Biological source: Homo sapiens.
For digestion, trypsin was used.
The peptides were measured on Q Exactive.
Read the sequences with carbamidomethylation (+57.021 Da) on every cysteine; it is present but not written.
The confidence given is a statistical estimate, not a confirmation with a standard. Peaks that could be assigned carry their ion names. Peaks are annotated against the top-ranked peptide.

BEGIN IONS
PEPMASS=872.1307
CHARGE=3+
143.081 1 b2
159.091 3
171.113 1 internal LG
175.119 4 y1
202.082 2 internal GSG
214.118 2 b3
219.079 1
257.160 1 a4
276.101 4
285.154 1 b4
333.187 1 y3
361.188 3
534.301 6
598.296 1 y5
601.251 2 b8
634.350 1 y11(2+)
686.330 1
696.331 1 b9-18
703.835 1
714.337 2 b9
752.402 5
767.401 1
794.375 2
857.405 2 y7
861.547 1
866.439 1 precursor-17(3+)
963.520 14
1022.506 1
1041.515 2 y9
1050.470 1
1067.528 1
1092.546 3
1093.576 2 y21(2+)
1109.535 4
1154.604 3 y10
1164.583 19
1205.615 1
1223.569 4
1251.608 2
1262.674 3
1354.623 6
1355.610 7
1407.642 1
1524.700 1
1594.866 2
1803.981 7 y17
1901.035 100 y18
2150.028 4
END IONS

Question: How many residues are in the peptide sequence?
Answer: Length: 27 residues.

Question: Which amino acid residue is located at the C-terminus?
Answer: Arginine (R).

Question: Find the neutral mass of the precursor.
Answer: Take the m/z, subtract 1.00728, multiply what remains by 3, and you get 2613.370 Da.

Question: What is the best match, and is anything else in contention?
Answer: AAAAGSGDLPPLGPATLLALCVQHSAR
Confidence: 0.99